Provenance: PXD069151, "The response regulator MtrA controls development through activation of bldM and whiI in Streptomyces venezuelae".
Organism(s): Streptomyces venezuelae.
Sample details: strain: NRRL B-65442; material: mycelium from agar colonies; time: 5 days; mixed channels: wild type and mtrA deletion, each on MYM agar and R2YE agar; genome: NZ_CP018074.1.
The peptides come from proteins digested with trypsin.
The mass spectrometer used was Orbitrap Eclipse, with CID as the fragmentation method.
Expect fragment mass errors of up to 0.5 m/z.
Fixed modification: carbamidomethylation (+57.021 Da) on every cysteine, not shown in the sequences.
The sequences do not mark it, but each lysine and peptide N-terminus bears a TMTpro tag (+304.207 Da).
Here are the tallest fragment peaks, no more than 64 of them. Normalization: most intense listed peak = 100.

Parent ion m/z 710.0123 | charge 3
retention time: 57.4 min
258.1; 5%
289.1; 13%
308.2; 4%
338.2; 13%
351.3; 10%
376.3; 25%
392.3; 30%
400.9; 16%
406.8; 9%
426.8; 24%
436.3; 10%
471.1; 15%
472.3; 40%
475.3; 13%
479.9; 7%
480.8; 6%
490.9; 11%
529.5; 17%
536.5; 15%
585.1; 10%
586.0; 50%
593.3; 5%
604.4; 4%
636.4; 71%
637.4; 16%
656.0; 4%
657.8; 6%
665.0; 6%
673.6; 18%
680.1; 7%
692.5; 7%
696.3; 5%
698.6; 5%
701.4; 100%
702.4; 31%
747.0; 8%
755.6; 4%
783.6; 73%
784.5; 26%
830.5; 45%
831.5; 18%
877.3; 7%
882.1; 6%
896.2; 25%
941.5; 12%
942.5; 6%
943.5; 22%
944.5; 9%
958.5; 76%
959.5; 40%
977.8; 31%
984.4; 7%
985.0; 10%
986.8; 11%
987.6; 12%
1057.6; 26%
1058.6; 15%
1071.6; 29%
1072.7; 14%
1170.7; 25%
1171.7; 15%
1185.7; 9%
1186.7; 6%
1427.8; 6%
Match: APYFCQVQEPEHYR
Match probability: 99%
Not ruled out: none
Mods: only the fixed ones; Monoisotopic mass: 2127.0168 Da; Mass error: -0.8 ppm; Share of listed intensity explained: 84%; Cleavages seen: 12 of 13; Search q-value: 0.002; Observed mass: 2127.015 Da; Cleavage: one end was not made by the enzyme
Ions assigned:
- y(2), 338.2
- y(3), 475.3
- y(4), 604.4
- y(5), 701.4
- y(5)(2+), 351.3
- y(6), 830.5
- y(7), 958.5
- y(7)(2+), 479.9
- y(8), 1057.6
- y(8)(2+), 529.5
- y(9), 1185.7
- y(9)(2+), 593.3
- y(10)(2+), 673.6
- y(11)(2+), 747.0
- y(13)(2+), 877.3
- b(1), 376.3
- b(3), 636.4
- b(4), 783.6
- b(4)(2+), 392.3
- b(5), 943.5
- b(5)(2+), 472.3
- b(6), 1071.6
- b(6)(2+), 536.5
- b(7), 1170.7
- b(7)(2+), 586.0
- b(9), 1427.8
- b(12)(2+), 896.2
- b(13)(2+), 977.8
- y(7)-17, 941.5
- a(4), 755.6
- y(13)(3+) or y(9)-17(2+), 585.1
- b(3) isotope, 637.4
- y(5) isotope, 702.4
- b(4) isotope, 784.5
- y(6) isotope, 831.5
- y(7)-17 isotope, 942.5
- b(5) isotope, 944.5
- y(7) isotope, 959.5
- y(8) isotope, 1058.6
- b(6) isotope, 1072.7
- b(7) isotope, 1171.7
- y(9) isotope, 1186.7